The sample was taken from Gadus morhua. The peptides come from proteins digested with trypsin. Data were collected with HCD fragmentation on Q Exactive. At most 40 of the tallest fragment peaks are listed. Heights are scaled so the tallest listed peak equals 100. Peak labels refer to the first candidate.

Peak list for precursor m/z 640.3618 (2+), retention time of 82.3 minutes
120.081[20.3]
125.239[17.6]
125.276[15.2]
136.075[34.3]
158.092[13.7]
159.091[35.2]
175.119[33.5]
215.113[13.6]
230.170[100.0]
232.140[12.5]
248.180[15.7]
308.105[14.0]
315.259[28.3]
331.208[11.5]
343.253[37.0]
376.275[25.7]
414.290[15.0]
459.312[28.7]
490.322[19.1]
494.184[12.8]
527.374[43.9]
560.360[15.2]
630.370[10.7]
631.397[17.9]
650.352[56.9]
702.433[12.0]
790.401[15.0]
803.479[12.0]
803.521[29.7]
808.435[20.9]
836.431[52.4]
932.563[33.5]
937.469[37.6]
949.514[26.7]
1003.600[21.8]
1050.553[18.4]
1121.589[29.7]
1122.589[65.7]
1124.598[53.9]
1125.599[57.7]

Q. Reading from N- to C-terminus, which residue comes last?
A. R, arginine.

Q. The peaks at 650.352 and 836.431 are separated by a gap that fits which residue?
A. A difference of 186.079 is observed; it matches tryptophan (W), residue mass 186.079.

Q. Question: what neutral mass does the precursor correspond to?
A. Subtract 1.00728 from the m/z and multiply the result by 2: 1278.709 Da.

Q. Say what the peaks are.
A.
120.08 immonium F
158.09 y1-NH3
159.09 immonium W
175.12 y1
215.11 y2-NH3
230.17 whole tag
232.14 y2
315.26 a1
331.21 y3
343.25 b1
490.32 b2
494.18 int(FC(cam)W)
630.37 y5
650.35 b3
790.40 y6
808.44 a4
836.43 b4
937.47 y7
949.51 b5

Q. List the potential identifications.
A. (tmt)-LFC(cam)WIVGR
Probability: 0.99

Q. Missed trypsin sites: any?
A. None present.